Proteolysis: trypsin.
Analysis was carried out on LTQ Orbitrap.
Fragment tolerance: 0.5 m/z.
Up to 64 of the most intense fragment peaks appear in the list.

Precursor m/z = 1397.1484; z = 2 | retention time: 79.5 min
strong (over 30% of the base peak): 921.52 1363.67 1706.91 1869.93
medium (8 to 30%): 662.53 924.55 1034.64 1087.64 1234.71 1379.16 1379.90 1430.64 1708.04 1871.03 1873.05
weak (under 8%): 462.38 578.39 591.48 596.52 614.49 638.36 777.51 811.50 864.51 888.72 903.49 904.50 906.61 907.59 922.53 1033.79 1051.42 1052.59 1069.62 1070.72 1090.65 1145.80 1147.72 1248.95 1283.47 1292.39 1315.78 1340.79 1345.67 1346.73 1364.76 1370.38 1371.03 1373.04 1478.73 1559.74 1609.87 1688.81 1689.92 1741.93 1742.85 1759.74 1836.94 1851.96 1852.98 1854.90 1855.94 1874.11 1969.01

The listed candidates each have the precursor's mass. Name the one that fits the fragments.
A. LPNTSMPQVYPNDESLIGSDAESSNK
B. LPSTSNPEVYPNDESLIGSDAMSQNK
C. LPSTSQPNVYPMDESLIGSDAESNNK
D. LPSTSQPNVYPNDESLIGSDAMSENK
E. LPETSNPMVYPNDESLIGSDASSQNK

Select C (LPSTSQPNVYPMDESLIGSDAESNNK).

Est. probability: 99%
Peak labels: 462.38: y4 | 591.48: y5 | 596.52: b6-H2O | 614.49: b6 | 662.53: y6 | 777.51: y7 | 864.51: y8 | 903.49: y9-H2O | 906.61: b9-H2O | 907.59: b9-NH3 | 921.52: y9 | 922.53: y9 isotope | 924.55: b9 | 1034.64: y10 | 1069.62: b10-H2O | 1070.72: b10-NH3 | 1087.64: b10 | 1090.65: y20 2+ | 1147.72: y11 | 1234.71: y12 | 1292.39: y24 2+ | 1315.78: b12 | 1340.79: y25 2+ | 1345.67: y13-H2O | 1363.67: y13 | 1364.76: y13 isotope | 1430.64: b13 | 1478.73: y14 | 1559.74: b14 | 1609.87: y15 | 1688.81: y16-H2O | 1706.91: y16 | 1708.04: y16 isotope | 1741.93: b16-H2O | 1851.96: y17-H2O | 1869.93: y17 | 1871.03: y17 isotope | 1873.05: b17 | 1874.11: b17 isotope | 1969.01: y18